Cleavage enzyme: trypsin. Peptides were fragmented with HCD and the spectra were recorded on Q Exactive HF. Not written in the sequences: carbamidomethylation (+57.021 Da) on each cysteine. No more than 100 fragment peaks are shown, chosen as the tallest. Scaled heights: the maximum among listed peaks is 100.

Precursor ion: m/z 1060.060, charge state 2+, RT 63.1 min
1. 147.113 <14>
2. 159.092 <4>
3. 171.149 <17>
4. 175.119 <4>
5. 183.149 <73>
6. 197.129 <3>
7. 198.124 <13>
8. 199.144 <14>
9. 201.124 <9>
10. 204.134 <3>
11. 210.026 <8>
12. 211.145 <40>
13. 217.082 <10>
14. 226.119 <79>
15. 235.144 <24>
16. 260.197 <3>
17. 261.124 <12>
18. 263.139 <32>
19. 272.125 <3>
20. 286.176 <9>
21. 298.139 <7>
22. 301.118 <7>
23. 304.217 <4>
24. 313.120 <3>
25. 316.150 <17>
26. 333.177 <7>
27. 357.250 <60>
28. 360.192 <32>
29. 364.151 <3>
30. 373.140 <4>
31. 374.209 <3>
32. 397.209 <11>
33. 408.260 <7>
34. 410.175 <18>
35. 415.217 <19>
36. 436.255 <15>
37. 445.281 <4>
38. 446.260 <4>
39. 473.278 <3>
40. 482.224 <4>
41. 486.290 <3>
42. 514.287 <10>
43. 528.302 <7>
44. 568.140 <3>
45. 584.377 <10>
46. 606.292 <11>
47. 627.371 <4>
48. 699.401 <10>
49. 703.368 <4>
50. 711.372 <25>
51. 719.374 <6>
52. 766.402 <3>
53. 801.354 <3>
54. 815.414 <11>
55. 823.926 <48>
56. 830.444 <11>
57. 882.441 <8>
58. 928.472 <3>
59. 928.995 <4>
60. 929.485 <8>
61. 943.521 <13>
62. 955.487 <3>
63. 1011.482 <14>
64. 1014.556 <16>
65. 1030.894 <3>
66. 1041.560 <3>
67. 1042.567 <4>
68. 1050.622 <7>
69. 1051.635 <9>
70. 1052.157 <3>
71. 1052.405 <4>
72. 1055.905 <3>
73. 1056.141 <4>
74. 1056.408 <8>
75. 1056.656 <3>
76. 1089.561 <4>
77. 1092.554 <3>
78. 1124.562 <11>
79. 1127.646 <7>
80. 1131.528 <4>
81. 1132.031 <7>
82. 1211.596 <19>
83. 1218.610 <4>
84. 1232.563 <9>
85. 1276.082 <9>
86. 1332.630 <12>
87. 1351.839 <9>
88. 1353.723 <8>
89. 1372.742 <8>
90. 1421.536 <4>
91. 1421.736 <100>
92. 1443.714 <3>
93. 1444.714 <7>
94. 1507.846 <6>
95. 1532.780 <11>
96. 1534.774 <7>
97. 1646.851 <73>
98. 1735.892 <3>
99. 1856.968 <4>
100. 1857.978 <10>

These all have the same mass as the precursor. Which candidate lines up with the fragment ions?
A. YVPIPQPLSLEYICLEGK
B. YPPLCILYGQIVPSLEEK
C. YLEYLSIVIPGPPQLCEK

YVPIPQPLSLEYICLEGK, choice A. Match counts for b and y ions: 19 for A, 3 for B and 2 for C.

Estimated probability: 99%
What each peak is:
m/z 147.113: y1
m/z 204.134: y2
m/z 333.177: y3
m/z 446.260: y4
m/z 606.292: y5
m/z 719.374: y6
m/z 882.441: y7
m/z 1011.482: y8
m/z 1124.562: y9
m/z 1211.596: y10
m/z 1421.736: y12
m/z 711.372: y12 2+
m/z 1646.851: y14
m/z 823.926: y14 2+
m/z 1856.968: y16
m/z 928.995: y16 2+
m/z 263.139: b2
m/z 360.192: b3
m/z 473.278: b4
m/z 316.150: y3-NH3
m/z 1532.780: y13-NH3
m/z 766.402: y13-H2O 2+
m/z 815.414: y14-NH3 2+
m/z 235.144: a2
m/z 445.281: a4
m/z 436.255: int. PIPQ
m/z 703.368: int. PLSLEY